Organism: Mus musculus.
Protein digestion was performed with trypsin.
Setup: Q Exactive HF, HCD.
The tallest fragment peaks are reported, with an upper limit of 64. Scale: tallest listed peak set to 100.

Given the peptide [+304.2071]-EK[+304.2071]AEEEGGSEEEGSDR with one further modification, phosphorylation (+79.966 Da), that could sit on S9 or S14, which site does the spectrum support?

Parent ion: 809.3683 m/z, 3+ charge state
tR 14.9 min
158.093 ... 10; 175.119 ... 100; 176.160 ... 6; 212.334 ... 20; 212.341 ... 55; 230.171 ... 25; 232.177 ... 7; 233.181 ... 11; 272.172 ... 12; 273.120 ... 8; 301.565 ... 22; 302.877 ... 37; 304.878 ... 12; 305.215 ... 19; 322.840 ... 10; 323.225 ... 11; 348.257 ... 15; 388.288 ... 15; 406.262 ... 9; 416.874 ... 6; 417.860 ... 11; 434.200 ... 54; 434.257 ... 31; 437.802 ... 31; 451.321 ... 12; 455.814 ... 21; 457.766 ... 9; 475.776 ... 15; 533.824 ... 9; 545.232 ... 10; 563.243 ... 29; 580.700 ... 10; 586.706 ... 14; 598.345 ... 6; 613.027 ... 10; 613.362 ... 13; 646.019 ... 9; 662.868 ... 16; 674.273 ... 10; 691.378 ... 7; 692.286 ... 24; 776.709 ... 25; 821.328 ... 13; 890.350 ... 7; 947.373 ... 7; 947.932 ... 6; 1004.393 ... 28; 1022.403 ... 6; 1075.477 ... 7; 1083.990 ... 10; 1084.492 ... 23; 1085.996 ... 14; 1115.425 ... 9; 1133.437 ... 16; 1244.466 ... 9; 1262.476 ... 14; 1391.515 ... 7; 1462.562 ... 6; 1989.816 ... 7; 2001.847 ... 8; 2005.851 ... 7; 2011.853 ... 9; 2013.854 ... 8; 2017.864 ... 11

It sits on S9: [+304.2071]-EK[+304.2071]AEEEGGS[+79.9663]EEEGSDR. ion(s): y4 at 434.200, y5 at 563.243 and y6 at 692.286 | fits: S9 | does not fit: S14.

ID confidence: 99%
Peak labels: y1 (175.119); y4 (434.200); b1 (434.257); y5 (563.243); y10-H3PO4 (1004.393); precursor-H3PO4+++ (776.709); y6 (692.286); intact tag (305.215); b6++ (662.868); y11-H3PO4 (1133.437); y12-H3PO4 (1262.476); y7 (821.328); y5-H2O (545.232); y6-H2O (674.273); y1-NH3 (158.093); b4++ (533.824); a1 (406.262); y2-NH3 (273.120); y8-H3PO4 (890.350); b7++ (691.378); y9-H3PO4 (947.373); y13-H3PO4 (1391.515); y14-H3PO4 (1462.562); y15-H3PO4++ (947.932); b5++ (598.345)